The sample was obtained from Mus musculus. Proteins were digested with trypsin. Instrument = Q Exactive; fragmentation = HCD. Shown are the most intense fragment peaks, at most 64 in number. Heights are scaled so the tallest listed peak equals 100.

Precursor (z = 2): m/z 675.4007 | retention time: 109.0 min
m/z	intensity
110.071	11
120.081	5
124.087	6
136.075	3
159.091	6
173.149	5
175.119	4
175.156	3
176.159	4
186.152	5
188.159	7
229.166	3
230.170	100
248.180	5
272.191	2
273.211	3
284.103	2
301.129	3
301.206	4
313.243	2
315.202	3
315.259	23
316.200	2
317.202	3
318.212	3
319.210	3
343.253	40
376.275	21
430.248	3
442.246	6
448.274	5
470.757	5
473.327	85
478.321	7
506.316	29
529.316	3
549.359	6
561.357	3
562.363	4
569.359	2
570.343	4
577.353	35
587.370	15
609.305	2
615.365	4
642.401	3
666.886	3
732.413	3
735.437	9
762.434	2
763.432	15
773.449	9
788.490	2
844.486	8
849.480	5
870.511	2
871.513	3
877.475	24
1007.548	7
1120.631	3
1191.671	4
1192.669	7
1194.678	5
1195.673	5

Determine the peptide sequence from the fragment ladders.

The precursor is at m/z 675.4007, its charge is 2+, and its neutral mass is 1348.787 Da.

Start at 19.018 (water plus a proton) and follow the y series from the C-terminus:
y1 376.275: +357.257 = K(+229.16)
y2 473.327: +97.052 = P
y3 587.370: +114.043 = N
y4 773.449: +186.079 = W
y5 844.486: +71.037 = A
y6 1007.548: +163.062 = Y
Intact peptide (MH+) less the final y ion: 342.25 = L/I with the terminal +229.16

Reading the b ions from the N-terminus, with a proton (1.007) as the start:
b1 343.253: +342.246 = L/I with the terminal +229.16
b2 506.316: +163.063 = Y
b3 577.353: +71.037 = A
b4 763.432: +186.079 = W
b5 877.475: +114.043 = N
Step from the last b ion to MH+ less water: 454.31 = a gap that fits K(+229.16) + P (order open)

The matched sequence, [TMT6plex]-LYAWNPK[TMT6plex], has a theoretical mass of 1348.791 Da. Caveat: nothing in these steps tells L from I.

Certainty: firm, 99%
Ions assigned:
136.075,imm(Y)
159.091,imm(W)
230.170,whole tag
301.129,int(WN)
315.259,a1
343.253,b1
376.275,y1
473.327,y2
478.321,a2
506.316,b2
549.359,a3
569.359,y3-H2O
570.343,y3-NH3
577.353,b3
587.370,y3
666.886,precursor-NH3 2+
735.437,a4
763.432,b4
773.449,y4
844.486,y5
849.480,a5
877.475,b5
1007.548,y6